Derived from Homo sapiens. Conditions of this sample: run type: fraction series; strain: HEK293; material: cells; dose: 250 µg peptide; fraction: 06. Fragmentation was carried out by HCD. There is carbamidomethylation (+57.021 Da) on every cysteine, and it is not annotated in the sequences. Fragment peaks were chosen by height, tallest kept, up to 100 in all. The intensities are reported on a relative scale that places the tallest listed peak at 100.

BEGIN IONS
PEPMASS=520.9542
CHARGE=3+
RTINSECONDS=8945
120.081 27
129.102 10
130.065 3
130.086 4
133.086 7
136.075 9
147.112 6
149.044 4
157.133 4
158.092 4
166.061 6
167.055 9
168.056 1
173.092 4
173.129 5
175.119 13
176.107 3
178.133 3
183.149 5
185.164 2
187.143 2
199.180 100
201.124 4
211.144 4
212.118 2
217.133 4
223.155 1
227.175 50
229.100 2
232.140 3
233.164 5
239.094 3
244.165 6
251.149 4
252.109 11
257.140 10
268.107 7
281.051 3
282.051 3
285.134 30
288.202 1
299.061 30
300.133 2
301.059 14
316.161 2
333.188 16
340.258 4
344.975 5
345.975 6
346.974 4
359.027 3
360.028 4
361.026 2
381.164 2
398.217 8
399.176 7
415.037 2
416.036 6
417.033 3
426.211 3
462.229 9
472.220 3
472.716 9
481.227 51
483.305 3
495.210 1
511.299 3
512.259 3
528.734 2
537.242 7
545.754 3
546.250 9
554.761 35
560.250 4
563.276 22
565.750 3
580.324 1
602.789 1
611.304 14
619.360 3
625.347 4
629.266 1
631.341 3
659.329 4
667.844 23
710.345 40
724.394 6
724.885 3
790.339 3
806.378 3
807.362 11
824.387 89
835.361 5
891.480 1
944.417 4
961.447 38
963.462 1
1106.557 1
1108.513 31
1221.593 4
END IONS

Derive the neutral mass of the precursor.
1559.841 Da = 3 × (m/z − 1.00728).

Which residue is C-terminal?
Residue: arginine (R).

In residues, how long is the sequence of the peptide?
13 residues.

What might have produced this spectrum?
LLLIFHNFTETGR
Chance of being right: 0.99

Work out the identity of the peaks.
120.081 is immonium F; 158.092 is y1-NH3; 175.119 is y1; 199.180 is a2; 227.175 is b2; 232.140 is y2; 252.109 is int. HN; 257.140 is int. FH-CO; 285.134 is int. FH; 316.161 is y3-NH3; 333.188 is y3; 340.258 is b3; 398.217 is int. IFH; 399.176 is int. FHN; 462.229 is y4; 472.220 is y8-H2O^2; 472.716 is y8-NH3^2; 481.227 is y8^2; 511.299 is int. LIFH; 512.259 is int. IFHN; 545.754 is y9-H2O^2; 546.250 is y5-NH3; 554.761 is y9^2; 563.276 is y5; 602.789 is y10-NH3^2; 611.304 is y10^2; 659.329 is y11-NH3^2; 667.844 is y11^2; 710.345 is y6; 806.378 is y7-H2O; 807.362 is y7-NH3; 824.387 is y7; 944.417 is y8-NH3; 961.447 is y8; 1108.513 is y9; 1221.593 is y10

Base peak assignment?
m/z 199.180: a2, the first 2 residues (LL), charge 1+, minus CO.

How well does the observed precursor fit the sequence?
The m/z calculates to 520.9559, so the error is -3.4 ppm.

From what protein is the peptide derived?
E3 ubiquitin-protein ligase UBR4 (UBR4, Q5T4S7), residues 814 to 826.